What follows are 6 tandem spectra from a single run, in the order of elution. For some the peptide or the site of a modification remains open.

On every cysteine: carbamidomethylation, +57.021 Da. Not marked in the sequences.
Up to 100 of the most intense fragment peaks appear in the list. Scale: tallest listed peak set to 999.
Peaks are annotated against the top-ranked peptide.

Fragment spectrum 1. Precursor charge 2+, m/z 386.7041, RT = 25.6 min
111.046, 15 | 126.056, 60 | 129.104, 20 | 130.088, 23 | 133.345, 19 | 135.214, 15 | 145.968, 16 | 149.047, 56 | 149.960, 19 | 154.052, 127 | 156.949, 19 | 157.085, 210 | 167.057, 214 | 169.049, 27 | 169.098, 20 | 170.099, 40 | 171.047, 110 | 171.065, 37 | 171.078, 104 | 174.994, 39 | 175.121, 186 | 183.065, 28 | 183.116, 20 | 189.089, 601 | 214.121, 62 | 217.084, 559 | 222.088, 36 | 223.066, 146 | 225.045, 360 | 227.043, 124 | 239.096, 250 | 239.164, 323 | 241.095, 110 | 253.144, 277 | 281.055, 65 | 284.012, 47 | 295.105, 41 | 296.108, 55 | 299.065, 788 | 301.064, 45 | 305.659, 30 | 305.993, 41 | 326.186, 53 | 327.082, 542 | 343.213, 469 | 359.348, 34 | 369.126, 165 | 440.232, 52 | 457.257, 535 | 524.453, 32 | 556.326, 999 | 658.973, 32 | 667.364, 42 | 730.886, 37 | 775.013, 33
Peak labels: 175.121 -> y1, 343.213 -> y3, 457.257 -> y4, 556.326 -> y5, 217.084 -> b2, 326.186 -> y3-17, 440.232 -> y4-17, 667.364 -> y6-18, 189.089 -> a2, 169.098 -> internal-PA, 214.121 -> internal-VN
Rank 1: SEVNPAR - 95%

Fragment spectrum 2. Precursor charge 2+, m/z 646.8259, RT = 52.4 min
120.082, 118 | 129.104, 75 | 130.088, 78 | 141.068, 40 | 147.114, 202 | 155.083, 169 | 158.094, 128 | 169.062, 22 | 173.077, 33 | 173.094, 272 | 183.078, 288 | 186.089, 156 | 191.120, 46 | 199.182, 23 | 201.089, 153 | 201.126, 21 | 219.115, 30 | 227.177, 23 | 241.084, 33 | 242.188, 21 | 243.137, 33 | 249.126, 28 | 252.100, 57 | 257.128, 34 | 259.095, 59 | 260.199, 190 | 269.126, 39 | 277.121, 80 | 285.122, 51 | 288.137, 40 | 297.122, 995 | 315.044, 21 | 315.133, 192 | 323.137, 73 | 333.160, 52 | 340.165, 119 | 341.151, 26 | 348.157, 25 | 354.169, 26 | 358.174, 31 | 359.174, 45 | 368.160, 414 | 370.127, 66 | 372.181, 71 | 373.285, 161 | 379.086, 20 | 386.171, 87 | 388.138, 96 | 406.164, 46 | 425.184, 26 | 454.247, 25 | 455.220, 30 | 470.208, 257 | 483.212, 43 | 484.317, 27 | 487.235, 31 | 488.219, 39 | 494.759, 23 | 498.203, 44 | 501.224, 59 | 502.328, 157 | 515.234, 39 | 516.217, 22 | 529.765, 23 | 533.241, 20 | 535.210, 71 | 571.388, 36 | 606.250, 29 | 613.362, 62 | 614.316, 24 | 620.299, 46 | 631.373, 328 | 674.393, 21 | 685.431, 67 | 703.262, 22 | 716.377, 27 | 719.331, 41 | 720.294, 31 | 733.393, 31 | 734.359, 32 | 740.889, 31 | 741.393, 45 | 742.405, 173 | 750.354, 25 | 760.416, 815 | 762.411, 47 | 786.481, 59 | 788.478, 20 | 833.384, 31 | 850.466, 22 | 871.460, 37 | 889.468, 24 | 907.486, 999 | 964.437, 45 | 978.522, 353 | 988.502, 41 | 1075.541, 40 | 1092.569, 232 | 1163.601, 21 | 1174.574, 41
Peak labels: 147.114 -> y1, 260.199 -> y2, 373.285 -> y3, 502.328 -> y4, 631.373 -> y5, 760.416 -> y6, 907.486 -> y7, 454.247 -> y7^2, 978.522 -> y8, 1092.569 -> y9, 1163.601 -> y10, 201.089 -> b2, 315.133 -> b3, 386.171 -> b4, 533.241 -> b5, 129.104 -> y1-18, 130.088 -> y1-17, 242.188 -> y2-18, 484.317 -> y4-18, 613.362 -> y5-18, 742.405 -> y6-18, 889.468 -> y7-18, 1075.541 -> y9-17, 183.078 -> b2-18, 297.122 -> b3-18, 368.160 -> b4-18, 515.234 -> b5-18, 516.217 -> b5-17, 173.094 -> a2, 358.174 -> a4, 158.094 -> internal-AN-28, 186.089 -> internal-AN, 191.120 -> internal-AF-28, 199.182 -> internal-LL-28, 219.115 -> internal-AF, 227.177 -> internal-LL, 241.084 -> internal-EE-18, 243.137 -> internal-Q[Deamidated]L, 249.126 -> internal-FE-28, 257.128 -> internal-ANA, 259.095 -> internal-EE, 277.121 -> internal-FE, 333.160 -> internal-NAF, 348.157 -> internal-AFE, 354.169 -> internal-EQ[Deamidated]L-18, 370.127 -> internal-EEQ[Deamidated]-18, 372.181 -> internal-EQ[Deamidated]L, 388.138 -> internal-EEQ[Deamidated], 406.164 -> internal-FEE, 501.224 -> internal-EEQ[Deamidated]L, 535.210 -> internal-FEEQ[Deamidated], 120.082 -> imm F
Rank 1: EANAFEEQ[Deamidated]LLK - 99%

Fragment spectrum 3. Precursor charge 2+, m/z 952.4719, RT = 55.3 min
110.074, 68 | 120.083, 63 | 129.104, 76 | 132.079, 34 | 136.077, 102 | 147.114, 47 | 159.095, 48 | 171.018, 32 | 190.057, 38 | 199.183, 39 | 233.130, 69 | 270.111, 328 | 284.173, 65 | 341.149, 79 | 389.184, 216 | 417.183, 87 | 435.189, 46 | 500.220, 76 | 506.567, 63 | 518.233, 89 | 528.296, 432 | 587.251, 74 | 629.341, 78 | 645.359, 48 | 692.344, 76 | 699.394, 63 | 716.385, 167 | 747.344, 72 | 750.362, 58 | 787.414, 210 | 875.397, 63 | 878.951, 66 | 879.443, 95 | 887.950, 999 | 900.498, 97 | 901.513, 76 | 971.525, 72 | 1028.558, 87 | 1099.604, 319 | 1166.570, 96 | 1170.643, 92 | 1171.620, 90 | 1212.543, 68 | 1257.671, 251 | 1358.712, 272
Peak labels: 147.114 -> y1, 284.173 -> y2, 528.296 -> y4, 629.341 -> y5, 716.385 -> y6, 787.414 -> y7, 900.498 -> y8, 1028.558 -> y9, 1099.604 -> y10, 1170.643 -> y11, 1257.671 -> y12, 1358.712 -> y13, 887.950 -> y17^2, 129.104 -> y1-18, 878.951 -> y17-18^2, 879.443 -> y17-17^2, 270.111 -> internal-PGD, 110.074 -> imm H, 120.083 -> imm F
Rank 1: [Acetyl]-SPGDFTSAAQLASTPFHK - 99%

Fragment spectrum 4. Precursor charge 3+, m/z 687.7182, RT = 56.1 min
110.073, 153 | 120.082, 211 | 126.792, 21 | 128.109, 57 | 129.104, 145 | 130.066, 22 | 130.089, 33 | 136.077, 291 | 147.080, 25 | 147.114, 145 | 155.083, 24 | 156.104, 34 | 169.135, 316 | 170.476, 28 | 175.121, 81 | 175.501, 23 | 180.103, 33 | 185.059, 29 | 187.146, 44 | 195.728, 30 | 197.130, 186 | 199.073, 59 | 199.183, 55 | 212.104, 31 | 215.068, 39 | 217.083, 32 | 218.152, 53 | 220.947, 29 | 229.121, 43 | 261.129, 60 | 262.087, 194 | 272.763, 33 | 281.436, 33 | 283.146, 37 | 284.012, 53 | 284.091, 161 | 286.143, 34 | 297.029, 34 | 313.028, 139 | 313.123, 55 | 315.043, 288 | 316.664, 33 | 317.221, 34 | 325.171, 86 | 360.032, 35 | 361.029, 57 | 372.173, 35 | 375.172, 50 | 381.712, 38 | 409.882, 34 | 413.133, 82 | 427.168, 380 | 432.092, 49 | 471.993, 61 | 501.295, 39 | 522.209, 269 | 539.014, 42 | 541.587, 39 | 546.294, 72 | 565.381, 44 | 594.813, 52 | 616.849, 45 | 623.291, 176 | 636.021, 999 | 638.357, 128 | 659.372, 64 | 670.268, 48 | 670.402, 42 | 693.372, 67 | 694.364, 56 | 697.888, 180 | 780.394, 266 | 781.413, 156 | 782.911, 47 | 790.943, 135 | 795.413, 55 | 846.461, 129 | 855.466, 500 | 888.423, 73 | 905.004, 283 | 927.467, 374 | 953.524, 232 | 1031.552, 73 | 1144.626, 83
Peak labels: 147.114 -> y1, 218.152 -> y2, 317.221 -> y3, 659.372 -> y6, 1031.552 -> y9, 1144.626 -> y10, 697.888 -> y12^2, 790.943 -> y14^2, 855.466 -> y15^2, 905.004 -> y16^2, 953.524 -> y17^2, 636.021 -> y17^3, 156.104 -> b1, 129.104 -> y1-18, 130.089 -> y1-17, 846.461 -> y15-18^2, 693.372 -> b12-17^2, 128.109 -> a1, 110.073 -> imm H
Rank 1: [Acetyl]-LPVESVHILEDKENVVAK - 99%

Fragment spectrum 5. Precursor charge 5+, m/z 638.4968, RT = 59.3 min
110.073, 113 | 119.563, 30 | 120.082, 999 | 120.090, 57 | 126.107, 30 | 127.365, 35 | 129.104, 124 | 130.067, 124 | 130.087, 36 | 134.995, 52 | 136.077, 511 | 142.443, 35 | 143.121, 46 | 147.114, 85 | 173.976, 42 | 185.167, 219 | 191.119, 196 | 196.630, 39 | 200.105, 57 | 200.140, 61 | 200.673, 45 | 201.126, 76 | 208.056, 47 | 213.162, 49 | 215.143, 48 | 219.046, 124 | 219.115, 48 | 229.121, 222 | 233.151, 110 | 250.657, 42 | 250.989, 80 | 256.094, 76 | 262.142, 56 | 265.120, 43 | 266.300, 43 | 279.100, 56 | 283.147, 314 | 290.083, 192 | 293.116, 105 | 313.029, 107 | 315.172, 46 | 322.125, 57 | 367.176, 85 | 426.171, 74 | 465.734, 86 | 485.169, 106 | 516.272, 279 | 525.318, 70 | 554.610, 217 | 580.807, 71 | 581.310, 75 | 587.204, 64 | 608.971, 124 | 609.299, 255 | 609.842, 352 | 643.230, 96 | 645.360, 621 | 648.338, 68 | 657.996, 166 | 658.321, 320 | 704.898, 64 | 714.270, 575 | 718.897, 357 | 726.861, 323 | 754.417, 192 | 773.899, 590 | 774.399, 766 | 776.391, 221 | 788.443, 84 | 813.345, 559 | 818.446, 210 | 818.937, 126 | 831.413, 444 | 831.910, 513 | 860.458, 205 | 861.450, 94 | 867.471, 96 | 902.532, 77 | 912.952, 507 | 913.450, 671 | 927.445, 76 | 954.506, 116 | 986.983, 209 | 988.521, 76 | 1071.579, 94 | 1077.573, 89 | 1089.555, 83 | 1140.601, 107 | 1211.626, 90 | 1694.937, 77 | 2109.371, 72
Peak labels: 147.114 -> y1, 525.318 -> y4, 867.471 -> y8, 954.506 -> y9, 1140.601 -> y10, 1211.626 -> y11, 773.899 -> y14^2, 516.272 -> y14^3, 831.413 -> y15^2, 554.610 -> y15^3, 912.952 -> y16^2, 608.971 -> y16^3, 657.996 -> y17^3, 293.116 -> b2, 129.104 -> y1-18, 130.087 -> y1-17, 813.345 -> b14-17^2, 265.120 -> a2, 367.176 -> internal-HTGA, 426.171 -> internal-FYD, 110.073 -> imm H, 120.082 -> imm F, 136.077 -> imm Y, 774.399 -> y14^2 isotope, 831.910 -> y15^2 isotope, 913.450 -> y16^2 isotope
Rank 1: YQ[Deamidated]HTGAVLDCAFYDPTHAWSGGLDHQLK - 80%; else YQHTGAVLDCAFYDPTHAWSGGLDHQLK as its M+1 isotope - 10%
A deamidated peptide is hard to tell from a heavier isotope of the unmodified one.

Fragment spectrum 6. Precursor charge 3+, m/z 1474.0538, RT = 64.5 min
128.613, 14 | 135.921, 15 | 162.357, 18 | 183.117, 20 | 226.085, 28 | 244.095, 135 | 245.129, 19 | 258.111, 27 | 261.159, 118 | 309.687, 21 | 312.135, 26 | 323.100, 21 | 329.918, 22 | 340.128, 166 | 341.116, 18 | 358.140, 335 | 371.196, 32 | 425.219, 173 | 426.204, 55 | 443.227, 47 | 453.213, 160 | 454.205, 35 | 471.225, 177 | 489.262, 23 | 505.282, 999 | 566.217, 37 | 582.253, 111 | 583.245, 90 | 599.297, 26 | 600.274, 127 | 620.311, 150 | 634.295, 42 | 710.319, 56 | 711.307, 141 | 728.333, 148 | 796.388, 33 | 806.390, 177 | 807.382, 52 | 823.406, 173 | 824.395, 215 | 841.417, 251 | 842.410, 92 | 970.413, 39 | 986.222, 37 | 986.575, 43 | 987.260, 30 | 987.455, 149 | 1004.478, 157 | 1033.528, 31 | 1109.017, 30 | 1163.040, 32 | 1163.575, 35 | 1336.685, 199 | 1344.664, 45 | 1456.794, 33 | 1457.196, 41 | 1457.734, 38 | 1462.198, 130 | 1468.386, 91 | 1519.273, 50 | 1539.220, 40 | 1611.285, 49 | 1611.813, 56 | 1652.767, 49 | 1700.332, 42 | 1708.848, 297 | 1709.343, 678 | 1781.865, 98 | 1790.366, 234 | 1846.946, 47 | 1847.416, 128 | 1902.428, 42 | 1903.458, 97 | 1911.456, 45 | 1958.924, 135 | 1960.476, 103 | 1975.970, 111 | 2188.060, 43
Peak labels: 261.159 -> y2, 505.282 -> y4, 620.311 -> y5, 806.390 -> y6, 1033.528 -> y8, 1336.685 -> y11, 1344.664 -> y24^2, 1708.848 -> y31^2, 1790.366 -> y32^2, 244.095 -> b2, 358.140 -> b3, 471.225 -> b4, 600.274 -> b5, 728.333 -> b6, 841.417 -> b7, 1004.478 -> b8, 1700.332 -> y31-17^2, 1781.865 -> y32-17^2, 1902.428 -> y34-17^2, 226.085 -> b2-18, 340.128 -> b3-18, 341.116 -> b3-17, 453.213 -> b4-18, 454.205 -> b4-17, 582.253 -> b5-18, 583.245 -> b5-17, 710.319 -> b6-18, 711.307 -> b6-17, 823.406 -> b7-18, 824.395 -> b7-17, 987.455 -> b8-17, 443.227 -> a4, 1468.386 -> prec-17^3, 258.111 -> internal-EQ, 371.196 -> internal-IEQ, 1709.343 -> y31^2 isotope
Rank 1: ENNIEQIYPVNAISFHNIHNTFATGGSDGFVNIWDPFNK - 90%

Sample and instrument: The sample was taken from Homo sapiens. Enzymatic digestion was performed using trypsin. The data were collected using HCD fragmentation.